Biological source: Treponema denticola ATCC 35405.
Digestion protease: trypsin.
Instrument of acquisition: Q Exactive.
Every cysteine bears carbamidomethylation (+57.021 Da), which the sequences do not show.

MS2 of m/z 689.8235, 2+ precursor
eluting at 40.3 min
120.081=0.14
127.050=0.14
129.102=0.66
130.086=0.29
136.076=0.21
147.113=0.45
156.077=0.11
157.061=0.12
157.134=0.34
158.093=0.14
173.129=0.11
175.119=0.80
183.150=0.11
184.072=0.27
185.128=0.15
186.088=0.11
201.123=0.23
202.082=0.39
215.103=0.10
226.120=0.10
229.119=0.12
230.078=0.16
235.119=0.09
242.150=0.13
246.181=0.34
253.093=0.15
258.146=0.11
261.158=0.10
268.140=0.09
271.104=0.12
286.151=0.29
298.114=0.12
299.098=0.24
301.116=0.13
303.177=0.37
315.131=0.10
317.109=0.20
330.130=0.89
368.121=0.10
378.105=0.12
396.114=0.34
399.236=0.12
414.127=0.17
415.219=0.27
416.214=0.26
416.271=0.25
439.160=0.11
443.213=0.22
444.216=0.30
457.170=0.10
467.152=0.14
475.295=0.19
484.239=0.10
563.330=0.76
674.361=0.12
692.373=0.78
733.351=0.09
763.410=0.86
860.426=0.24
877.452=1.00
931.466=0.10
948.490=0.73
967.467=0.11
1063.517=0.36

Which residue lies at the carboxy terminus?
Residue: arginine (R).

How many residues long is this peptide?
The peptide is 13 residues long.

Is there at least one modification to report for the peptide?
No modification to report.

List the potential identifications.
1. GGSNDANAEFLQR | 99%

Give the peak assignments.
120.081 Imm-F; 158.093 y1-NH3+; 175.119 y1+; 184.072 b3-H2O+; 186.088 int(AN); 202.082 b3+; 230.078 int(ND); 242.150 int(LQ); 261.158 int(FL); 286.151 y2-NH3+; 298.114 b4-H2O+; 299.098 b4-NH3+; 301.116 int(NDA); 303.177 y2+; 315.131 int(NAE); 317.109 int(SND); 399.236 y3-NH3+; 414.127 b5-NH3+; 563.330 y4+; 674.361 y5-H2O+; 692.373 y5+; 763.410 y6+; 860.426 y7-NH3+; 877.452 y7+; 931.466 y8-NH3+; 948.490 y8+; 1063.517 y9+

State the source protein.
M18 family aminopeptidase (TDE_2589, Q73K28), residues 383 to 395.

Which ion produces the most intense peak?
m/z 877.452 = y7+; the last 7 residues (NAEFLQR), charge 1+.

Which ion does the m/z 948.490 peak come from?
m/z 948.490 is identified as y8+, representing the last 8 residues (ANAEFLQR), charge 1+.

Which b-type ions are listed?
b3.